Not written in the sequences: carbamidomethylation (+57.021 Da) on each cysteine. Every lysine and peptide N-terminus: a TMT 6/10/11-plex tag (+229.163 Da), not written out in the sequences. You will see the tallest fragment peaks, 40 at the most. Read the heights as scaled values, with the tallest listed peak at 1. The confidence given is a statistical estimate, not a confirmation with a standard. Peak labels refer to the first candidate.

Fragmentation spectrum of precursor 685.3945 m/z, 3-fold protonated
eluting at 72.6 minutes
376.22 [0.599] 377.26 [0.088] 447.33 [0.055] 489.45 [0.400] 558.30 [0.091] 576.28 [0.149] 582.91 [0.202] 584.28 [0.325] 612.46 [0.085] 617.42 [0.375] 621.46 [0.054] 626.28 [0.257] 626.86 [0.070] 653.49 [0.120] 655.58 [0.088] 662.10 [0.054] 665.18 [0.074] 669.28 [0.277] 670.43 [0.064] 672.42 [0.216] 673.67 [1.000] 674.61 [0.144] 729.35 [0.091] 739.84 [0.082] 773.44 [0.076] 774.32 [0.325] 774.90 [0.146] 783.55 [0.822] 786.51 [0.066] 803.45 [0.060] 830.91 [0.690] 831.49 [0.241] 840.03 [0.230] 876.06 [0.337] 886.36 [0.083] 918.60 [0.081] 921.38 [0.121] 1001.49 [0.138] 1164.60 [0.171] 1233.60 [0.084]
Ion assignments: 376.22 (y1 +K) | 489.45 (y2 +L) | 576.28 (y3 +S) | 803.45 (y5 +LN) | 558.30 (b3 +TIN) | 773.44 (b5 +SQ) | 886.36 (b6 +L) | 1001.49 (b7 +D) | 1164.60 (b8 +Y) | 582.91 (b8 2+) | 626.28 (b9 2+ +S) | 783.55 (b12 2+ +LNS) | 840.03 (b13 2+ +L) | 672.42 (y4-H2O) | 786.51 (y5-NH3) | 1233.60 (b9-H2O) | 617.42 (b9-H2O 2+) | 774.32 (b12-H2O 2+) | 830.91 (b13-H2O 2+) | 739.84 (b11 2+ or y11-H2O 2+) | 377.26 (y1 isotope)
Hits: {"TINSQLDYSLNSLK": "99%"}
Modifications: only the fixed ones
Chemical formula: C85[13C]8H154N20[15N]2O29
Monoisotopic mass: 2053.1461 Da
Intensity explained: 60%
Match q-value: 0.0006
Neutral mass: 2053.162 Da
Stretches of unproven order: T1-N3, S4-Q5, L10-N11

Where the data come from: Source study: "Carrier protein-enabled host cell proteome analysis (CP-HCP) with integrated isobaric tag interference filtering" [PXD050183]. Sample from Escherichia coli. Experimental condition: strain: DH5-alpha; material: cell lysate digest; medium: LB broth. The proteins had been digested by trypsin. Precursors were fragmented using CID; instrument: Orbitrap Fusion. Fragment masses are of low resolution, good to about 0.5 m/z.